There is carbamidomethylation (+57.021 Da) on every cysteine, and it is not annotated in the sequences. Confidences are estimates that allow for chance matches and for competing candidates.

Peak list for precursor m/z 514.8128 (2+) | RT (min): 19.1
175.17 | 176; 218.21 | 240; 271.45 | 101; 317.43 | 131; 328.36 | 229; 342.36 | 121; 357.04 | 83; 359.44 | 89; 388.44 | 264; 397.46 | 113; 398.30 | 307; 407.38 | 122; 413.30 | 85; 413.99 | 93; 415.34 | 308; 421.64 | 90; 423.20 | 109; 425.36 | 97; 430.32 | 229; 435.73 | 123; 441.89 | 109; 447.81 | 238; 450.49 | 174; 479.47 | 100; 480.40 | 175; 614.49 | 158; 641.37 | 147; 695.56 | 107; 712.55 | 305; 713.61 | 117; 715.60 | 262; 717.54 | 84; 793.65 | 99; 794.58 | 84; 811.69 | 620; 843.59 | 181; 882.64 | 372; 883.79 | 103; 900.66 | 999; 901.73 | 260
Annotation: y9 at 900.66, b8 at 811.69, b9 at 882.64, b4 at 415.34, b4-NH3 at 398.30, b7 at 712.55, y4 at 388.44, y7 at 715.60, y9 M+1 at 901.73, y2 at 218.21, y8 at 843.59, y6 at 614.49, b6 at 641.37, y3 at 317.43, b7 M+1 at 713.61, b9²⁺ or y9-H2O²⁺ at 441.89, b7-NH3 at 695.56, b9 M+1 at 883.79, b8-H2O at 793.65
Rank 1: KGQTLLAVAK
Certainty: 99%
Modified residues: none; Elemental formula: C46H85N13O13; Calculated monoisotopic mass: 1027.6390 Da; Error: -27.1 ppm; Bonds covered: 8 of 9; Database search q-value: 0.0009; Protein: Leucine-rich alpha-2-glycoprotein (LRG1, P02750); Organism: Homo sapiens

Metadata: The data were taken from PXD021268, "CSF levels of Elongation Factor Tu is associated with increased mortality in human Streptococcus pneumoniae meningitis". Sampled organism(s): Homo sapiens. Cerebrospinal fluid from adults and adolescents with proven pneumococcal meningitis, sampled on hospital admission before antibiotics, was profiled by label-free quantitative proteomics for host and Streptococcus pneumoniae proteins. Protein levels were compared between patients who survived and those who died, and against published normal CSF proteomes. Sample conditions: material: cerebrospinal fluid; clinical group: pneumococcal meningitis; time: hospital admission, before antibiotics. Cleavage enzyme: trypsin. MS instrument: LTQ Orbitrap | fragmentation: CID. Fragment tolerance: 0.5 m/z.